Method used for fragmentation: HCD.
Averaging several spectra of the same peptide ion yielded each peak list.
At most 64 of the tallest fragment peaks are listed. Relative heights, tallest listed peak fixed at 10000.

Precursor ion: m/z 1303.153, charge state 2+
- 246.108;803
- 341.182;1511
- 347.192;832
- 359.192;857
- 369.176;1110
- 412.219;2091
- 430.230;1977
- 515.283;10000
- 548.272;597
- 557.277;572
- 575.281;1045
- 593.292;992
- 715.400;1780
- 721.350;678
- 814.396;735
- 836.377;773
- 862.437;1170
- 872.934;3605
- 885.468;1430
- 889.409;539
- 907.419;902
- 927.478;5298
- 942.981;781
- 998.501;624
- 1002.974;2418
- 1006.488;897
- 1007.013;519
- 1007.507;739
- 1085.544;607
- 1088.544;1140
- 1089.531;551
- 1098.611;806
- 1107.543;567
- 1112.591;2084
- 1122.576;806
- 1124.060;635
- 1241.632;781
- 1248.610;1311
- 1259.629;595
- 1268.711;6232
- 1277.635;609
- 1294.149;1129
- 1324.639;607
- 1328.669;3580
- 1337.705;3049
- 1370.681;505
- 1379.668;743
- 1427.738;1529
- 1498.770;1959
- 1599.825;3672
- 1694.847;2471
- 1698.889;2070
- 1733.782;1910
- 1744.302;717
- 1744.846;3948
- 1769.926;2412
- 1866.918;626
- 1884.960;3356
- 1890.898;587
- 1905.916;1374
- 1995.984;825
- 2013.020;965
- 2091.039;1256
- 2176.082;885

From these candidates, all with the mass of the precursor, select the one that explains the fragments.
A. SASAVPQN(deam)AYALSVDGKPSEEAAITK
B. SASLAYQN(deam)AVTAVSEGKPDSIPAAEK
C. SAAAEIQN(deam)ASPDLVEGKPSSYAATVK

Answer: B

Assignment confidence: firm, 99%
Peak annotations: 347.19 y3, 515.28 y5, 715.40 y7, 927.48 y9, 1112.59 y11, 1241.63 y12, 1328.67 y13, 1427.74 y14, 1498.77 y15, 1599.83 y16, 1698.89 y17, 1769.93 y18, 885.47 y18++, 1884.96 y19, 942.98 y19++, 2013.02 y20, 1007.01 y20++, 2176.08 y21, 1088.54 y21++, 1124.06 y22++, 1259.63 y25++, 246.11 b3, 359.19 b4, 430.23 b5, 593.29 b6, 721.35 b7, 836.38 b8, 907.42 b9, 1006.49 b10, 1107.54 b11, 1277.64 b13, 1890.90 b19, 2091.04 b21, 1995.98 y20-NH3, 998.50 y20-NH3++, 341.18 b4-H2O, 412.22 b5-H2O, 575.28 b6-H2O, 889.41 b9-H2O, 1089.53 b11-H2O, 1085.54 b22-H2O++, 1294.15 parent-H2O++, 369.18 int(PAAE), 1007.51 y20++ isotope